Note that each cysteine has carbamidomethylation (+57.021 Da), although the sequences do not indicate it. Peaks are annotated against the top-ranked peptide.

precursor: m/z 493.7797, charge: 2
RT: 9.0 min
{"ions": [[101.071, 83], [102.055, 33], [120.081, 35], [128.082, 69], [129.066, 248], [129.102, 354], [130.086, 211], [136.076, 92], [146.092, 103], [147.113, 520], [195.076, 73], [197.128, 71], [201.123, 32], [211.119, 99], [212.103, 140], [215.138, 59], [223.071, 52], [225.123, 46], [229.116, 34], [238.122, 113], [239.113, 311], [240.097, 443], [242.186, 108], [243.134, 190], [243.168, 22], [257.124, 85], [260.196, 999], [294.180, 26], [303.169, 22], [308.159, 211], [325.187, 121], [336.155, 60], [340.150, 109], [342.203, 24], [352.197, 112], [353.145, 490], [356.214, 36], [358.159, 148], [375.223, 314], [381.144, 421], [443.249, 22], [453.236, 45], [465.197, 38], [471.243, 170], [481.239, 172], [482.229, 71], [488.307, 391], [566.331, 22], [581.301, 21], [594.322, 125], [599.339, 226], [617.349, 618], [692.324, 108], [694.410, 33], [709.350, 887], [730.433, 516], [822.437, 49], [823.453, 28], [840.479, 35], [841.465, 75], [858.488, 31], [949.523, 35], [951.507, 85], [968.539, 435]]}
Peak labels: 147.11 (y1), 260.20 (y2), 375.22 (y3), 488.31 (y4), 617.35 (y5), 730.43 (y6), 858.49 (y7), 257.12 (b2), 129.10 (y1-H2O), 130.09 (y1-NH3), 242.19 (y2-H2O), 243.17 (y2-NH3), 599.34 (y5-H2O), 840.48 (y7-H2O), 841.47 (y7-NH3), 239.11 (b2-H2O), 240.10 (b2-NH3), 352.20 (b3-H2O), 481.24 (b4-H2O), 482.23 (b4-NH3), 594.32 (b5-H2O), 709.35 (b6-H2O), 822.44 (b7-H2O), 101.07 (a1), 201.12 (internal-LD-CO), 215.14 (internal-LE-CO), 225.12 (internal-LE-H2O), 229.12 (internal-LD), 243.13 (internal-LE), 340.15 (internal-ELD-H2O), 342.20 (internal-LDL), 358.16 (internal-ELD), 471.24 (internal-LELD), 102.06 (immonium E)
Proposed peptides:
1) QQLELDLK	70%
2) another sequence or form	30%

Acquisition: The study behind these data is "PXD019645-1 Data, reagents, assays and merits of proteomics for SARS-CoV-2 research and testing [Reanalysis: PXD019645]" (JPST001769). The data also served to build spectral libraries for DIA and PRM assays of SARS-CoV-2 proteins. Protease for the digest: trypsin. Note that the instrument was Orbitrap Fusion Lumos.